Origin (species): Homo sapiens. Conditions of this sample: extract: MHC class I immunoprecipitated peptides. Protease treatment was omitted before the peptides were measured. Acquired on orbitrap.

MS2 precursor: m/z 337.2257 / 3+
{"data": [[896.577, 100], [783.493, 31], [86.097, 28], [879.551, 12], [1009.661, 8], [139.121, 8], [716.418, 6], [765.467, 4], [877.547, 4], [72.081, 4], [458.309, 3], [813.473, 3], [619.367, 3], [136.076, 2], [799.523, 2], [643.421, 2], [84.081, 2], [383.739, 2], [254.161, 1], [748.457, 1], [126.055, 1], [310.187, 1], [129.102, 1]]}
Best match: LPRGKGIRL
Estimated probability: 99%
Modified residues: none | Formula: C45H84N16O10 | Calculated monoisotopic mass: 1008.6556 Da | Precursor mass error: -0.4 ppm | Neutral mass: 1008.655 Da | Residues whose order the peaks leave open: G4-K5, G6-L9
Assigned peaks:
mz,ion
84.081,immonium K-NH3
86.097,immonium L/I
254.161,int(PR)
458.309,y4
643.421,y6
799.523,y7
879.551,y8-NH3
896.577,y8
1009.661,parent